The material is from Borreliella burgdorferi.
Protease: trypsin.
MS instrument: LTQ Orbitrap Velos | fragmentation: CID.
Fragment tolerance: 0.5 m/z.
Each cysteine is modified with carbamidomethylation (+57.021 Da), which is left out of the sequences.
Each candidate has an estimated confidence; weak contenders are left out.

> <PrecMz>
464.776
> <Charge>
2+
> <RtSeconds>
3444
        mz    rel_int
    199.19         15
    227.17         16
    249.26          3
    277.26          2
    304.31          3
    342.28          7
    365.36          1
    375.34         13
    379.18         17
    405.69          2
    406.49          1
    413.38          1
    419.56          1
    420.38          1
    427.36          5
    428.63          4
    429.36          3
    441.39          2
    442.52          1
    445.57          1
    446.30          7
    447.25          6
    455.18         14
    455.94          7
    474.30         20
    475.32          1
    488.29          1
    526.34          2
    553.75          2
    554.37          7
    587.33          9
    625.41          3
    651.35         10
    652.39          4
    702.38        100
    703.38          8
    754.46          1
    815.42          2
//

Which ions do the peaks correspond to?
304.31 → y2 +ER
375.34 → y3 +A
474.30 → y4 +V
587.33 → y5 +I
702.38 → y6 +D
815.42 → y7 +I
227.17 → b2 +II
342.28 → b3 +D
455.18 → b4 +I
554.37 → b5 +V
625.41 → b6 +A
754.46 → b7 +E
199.19 → a2
427.36 → a4
475.32 → y4 isotope
703.38 → y6 isotope

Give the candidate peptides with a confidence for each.
IIDIVAER - 0.99

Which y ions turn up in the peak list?
y2, y3, y4, y5, y6 and y7.